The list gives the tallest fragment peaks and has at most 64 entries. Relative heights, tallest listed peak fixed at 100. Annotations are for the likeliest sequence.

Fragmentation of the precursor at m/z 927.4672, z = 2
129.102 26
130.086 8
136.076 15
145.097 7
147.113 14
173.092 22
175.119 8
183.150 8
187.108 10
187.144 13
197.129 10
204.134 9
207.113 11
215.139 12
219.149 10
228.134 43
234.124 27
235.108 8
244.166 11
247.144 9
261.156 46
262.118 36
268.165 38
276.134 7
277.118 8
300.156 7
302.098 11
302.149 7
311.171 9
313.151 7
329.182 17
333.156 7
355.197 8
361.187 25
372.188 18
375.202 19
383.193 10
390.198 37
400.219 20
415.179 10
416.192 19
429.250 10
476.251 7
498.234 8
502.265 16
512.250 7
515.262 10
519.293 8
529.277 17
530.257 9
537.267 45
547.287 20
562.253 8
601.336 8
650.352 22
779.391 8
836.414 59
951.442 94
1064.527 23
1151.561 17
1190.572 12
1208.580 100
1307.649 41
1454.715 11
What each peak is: y1 = 147.113; y2 = 204.134; y3 = 261.156; y4 = 390.198; y5 = 537.267; y6 = 650.352; y7 = 779.391; y8 = 836.414; y9 = 951.442; y10 = 1064.527; y11 = 1151.561; y12 = 1208.580; y13 = 1307.649; y14 = 1454.715; b2 = 173.092; b4 = 400.219; b5 = 547.287; y1-H2O = 129.102; y1-NH3 = 130.086; y2-NH3 = 187.108; y4-H2O = 372.188; y12-H2O = 1190.572; b3-H2O = 268.165; b4-NH3 = 383.193; b5-H2O = 529.277; b5-NH3 = 530.257; a2 = 145.097; a5 = 519.293; internal TI-CO = 187.144; internal TI-H2O = 197.129; internal TI = 215.139; internal FV-CO = 219.149; internal IN = 228.134; internal NF-CO = 234.124; internal FV = 247.144; internal NF = 262.118; internal FE = 277.118; internal GEL = 300.156; internal DGE = 302.098; internal TIN-H2O = 311.171; internal TIN = 329.182; internal NFV = 361.187; internal INF = 375.202; internal IDGE = 415.179; internal TINF = 476.251
Rank 1: ATINFVGSIDGELFEGGK
How sure: near certain
Modifications: none
Molecular formula: C83H128N20O28
Calculated mass: 1852.9207 Da
Bonds covered: 15 of 17
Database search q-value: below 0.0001
Protein: Trigger factor (tig, B6EHK2)
Precursor neutral mass: 1852.920 Da

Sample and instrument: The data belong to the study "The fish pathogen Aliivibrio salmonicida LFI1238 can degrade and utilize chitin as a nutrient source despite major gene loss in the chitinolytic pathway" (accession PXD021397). Sample origin: Aliivibrio salmonicida LFI1238. For digestion, trypsin was used. Note that the data were acquired on Q Exactive with HCD fragmentation.